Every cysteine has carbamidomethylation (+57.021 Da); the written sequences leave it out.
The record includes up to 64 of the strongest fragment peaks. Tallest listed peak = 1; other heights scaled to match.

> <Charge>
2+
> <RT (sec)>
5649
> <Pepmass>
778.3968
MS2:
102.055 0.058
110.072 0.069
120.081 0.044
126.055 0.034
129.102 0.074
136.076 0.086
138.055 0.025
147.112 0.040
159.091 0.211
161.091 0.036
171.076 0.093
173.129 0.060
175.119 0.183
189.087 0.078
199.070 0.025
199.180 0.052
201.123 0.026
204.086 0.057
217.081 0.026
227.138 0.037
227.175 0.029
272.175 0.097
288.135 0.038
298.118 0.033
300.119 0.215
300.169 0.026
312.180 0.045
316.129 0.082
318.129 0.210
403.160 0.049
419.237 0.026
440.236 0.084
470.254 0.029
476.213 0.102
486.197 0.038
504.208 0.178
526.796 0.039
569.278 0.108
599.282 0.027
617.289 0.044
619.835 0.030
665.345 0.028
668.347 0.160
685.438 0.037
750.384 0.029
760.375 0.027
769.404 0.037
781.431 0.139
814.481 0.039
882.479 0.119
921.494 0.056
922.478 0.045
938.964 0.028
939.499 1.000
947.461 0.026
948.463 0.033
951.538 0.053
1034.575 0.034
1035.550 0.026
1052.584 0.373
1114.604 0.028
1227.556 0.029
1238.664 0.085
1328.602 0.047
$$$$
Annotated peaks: 175.119 y1; 312.180 y2; 440.236 y3; 569.278 y4; 668.347 y5; 781.431 y6; 882.479 y7; 939.499 y8; 470.254 y8^2+; 1052.584 y9; 526.796 y9^2+; 1238.664 y10; 619.835 y10^2+; 189.087 b2; 318.129 b3; 504.208 b4; 617.289 b5; 921.494 y8-H2O; 922.478 y8-NH3; 1034.575 y9-H2O; 1035.550 y9-NH3; 171.076 b2-H2O; 300.119 b3-H2O; 486.197 b4-H2O; 599.282 b5-H2O; 161.091 a2; 476.213 a4; 199.070 int. SE-H2O; 217.081 int. SE; 272.175 int. WI-CO; 288.135 int. EW-CO; 298.118 int. EW-H2O; 300.169 int. WI; 316.129 int. EW; 403.160 int. SEW; 102.055 immonium E; 110.072 immonium H; 159.091 immonium W
Assignment: TSEWIGTIVEQHR
Match confidence: weak
Other contenders: TSEWIGTLVEQHR, weak
These differ only by I and L, which have the same mass.
Neutral mass: 1554.779 Da

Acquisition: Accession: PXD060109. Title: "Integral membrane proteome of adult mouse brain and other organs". The sample was obtained from Mus musculus. Recorded for this sample: genotype: wild type; material: kidney; extract: integral membrane fraction (carbonate-extracted); time: adult. Digestion: trypsin.